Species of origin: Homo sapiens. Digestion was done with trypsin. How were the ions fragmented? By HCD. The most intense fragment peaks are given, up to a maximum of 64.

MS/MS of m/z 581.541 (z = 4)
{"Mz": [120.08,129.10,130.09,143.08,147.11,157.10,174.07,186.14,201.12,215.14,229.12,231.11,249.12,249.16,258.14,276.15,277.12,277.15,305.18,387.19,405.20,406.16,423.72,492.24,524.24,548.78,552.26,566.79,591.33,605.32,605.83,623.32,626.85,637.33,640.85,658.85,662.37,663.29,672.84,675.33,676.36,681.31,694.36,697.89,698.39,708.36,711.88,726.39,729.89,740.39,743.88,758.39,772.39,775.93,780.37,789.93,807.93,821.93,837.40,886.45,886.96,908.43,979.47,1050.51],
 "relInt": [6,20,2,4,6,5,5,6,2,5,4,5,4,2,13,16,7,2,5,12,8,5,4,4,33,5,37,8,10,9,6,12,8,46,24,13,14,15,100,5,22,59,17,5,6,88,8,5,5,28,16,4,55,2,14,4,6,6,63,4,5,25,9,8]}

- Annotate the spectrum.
  y1 at 147.11, y2 at 276.15, y3 at 405.20, y4 at 552.26, y5 at 681.31, y6 at 780.37, y7 at 837.40, y8 at 908.43, y9 at 979.47, y10 at 1050.51, b8 2+ at 524.24, b10 2+ at 637.33, b11 2+ at 672.84, b12 2+ at 708.36, b13 2+ at 743.88, b14 2+ at 772.39, b15 2+ at 821.93, b16 2+ at 886.45, y1-H2O at 129.10, y1-NH3 at 130.09, y2-H2O at 258.14, y3-H2O at 387.19, int. AA at 143.08, int. GV at 157.10, int. VE-CO at 201.12, int. VE at 229.12, int. EF-CO at 249.12, int. EF at 277.12, int. EFE at 406.16, Imm-F at 120.08, b16 2+ isotope at 886.96

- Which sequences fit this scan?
  [Carbamyl]-GRMESTRWLLAAAGVEFEEK (0.99)

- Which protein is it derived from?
  Glutathione S-transferase A1 (GSTA1, P08263), residues 14 to 33.